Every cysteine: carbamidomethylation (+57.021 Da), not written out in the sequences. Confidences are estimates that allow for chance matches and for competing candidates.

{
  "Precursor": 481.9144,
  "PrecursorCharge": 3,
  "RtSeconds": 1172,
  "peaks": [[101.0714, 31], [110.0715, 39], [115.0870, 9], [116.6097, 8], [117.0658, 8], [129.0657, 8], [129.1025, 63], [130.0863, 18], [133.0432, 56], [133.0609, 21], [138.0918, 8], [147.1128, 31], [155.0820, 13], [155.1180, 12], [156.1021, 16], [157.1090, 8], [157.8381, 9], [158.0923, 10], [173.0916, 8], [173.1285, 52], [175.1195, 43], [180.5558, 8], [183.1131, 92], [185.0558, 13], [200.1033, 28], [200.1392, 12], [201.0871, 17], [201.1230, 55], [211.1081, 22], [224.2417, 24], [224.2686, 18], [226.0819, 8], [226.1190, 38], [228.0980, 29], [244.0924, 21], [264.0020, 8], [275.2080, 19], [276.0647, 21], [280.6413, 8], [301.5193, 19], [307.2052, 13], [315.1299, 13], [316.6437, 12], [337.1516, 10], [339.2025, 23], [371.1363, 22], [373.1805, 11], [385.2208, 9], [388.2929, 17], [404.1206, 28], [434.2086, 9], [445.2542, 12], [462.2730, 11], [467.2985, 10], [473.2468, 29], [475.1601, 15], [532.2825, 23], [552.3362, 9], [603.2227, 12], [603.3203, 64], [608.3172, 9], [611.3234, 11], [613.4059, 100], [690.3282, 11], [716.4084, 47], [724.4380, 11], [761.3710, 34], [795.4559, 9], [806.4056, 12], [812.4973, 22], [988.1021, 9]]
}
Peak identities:
- y5+, 613.4059
- y1-H2O+, 129.1025
- imm(C(cam)), 133.0432
- a2+, 201.1230
- y1+, 147.1128
- imm(Q), 101.0714
- int(CDQ), 404.1206
- int(PQI), 339.2025
- y7+, 812.4973
- b2-H2O+, 211.1081
- b3-H2O+, 371.1363
- y2+, 275.2080
- y1-NH3+, 130.0863
- y3+, 388.2929
- int(CDQA), 475.1601
- y5++, 307.2052
- int(DQA), 315.1299
- y6-NH3+, 724.4380
- y8-NH3++, 462.2730
- int(PQIK), 467.2985
- y10++, 608.3172
Putative IDs:
1) EVCDQAQPQIKK - 99%
Mods: only the fixed ones
Chemical formula: C60H102N18O21S
Monoisotopic mass: 1442.7188 Da
Cleavages seen: 6 of 11
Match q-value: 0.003
Protein: Small secreted protein (OGH68_20175, A0ABY6I969)
Species: Streptomyces peucetius
Neutral mass: 1442.721 Da

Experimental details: The sample originates from Streptomyces peucetius subsp. caesius. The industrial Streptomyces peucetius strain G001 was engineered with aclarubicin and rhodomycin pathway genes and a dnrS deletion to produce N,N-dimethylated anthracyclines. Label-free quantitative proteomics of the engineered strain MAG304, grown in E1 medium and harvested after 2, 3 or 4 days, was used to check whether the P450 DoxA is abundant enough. The protein sample was treated with trypsin for digestion. Peptides were fragmented with HCD and the spectra were recorded on Q Exactive HF.